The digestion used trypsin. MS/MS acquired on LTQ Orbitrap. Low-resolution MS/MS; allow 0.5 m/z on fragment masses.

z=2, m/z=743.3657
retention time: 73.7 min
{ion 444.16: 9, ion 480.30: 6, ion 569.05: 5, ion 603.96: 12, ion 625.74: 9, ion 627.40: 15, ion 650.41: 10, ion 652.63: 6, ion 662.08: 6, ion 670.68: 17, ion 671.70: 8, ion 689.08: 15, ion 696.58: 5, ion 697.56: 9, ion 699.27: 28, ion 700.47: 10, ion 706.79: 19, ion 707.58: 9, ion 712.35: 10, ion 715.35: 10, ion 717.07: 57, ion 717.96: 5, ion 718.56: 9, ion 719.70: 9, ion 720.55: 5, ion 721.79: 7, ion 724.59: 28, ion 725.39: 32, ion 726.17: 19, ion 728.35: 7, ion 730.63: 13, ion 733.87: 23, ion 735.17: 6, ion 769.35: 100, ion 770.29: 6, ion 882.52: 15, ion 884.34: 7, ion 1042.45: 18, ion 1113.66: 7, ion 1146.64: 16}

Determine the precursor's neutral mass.
1484.717 Da, which is the difference m/z − 1.00728 multiplied by 2.

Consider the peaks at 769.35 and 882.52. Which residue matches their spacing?
Measured gap 113.17 versus residue mass 113.08: a match to leucine or isoleucine (L/I).

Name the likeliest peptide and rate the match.
  GEWAC(+57.02)IPYSQLR(+6.02) (0.99)

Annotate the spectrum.
b4+ 444.16
b5+ 603.96
y10++ 650.41
b6-H2O+ 699.27
b6-H2O+ isotope 700.47
b6+ 717.07
b6+ isotope 717.96
y6+ 769.35
y6+ isotope 770.29
y7+ 882.52
y8+ 1042.45
y9+ 1113.66

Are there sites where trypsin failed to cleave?
No missed cleavages.

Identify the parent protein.
Fibronectin (Fn1, P11276), residues 504 to 515.

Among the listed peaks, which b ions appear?
b4, b5 and b6.

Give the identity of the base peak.
The annotation at m/z 769.35 is y6+, which stands for the last 6 residues (PYSQLR), charge 1+.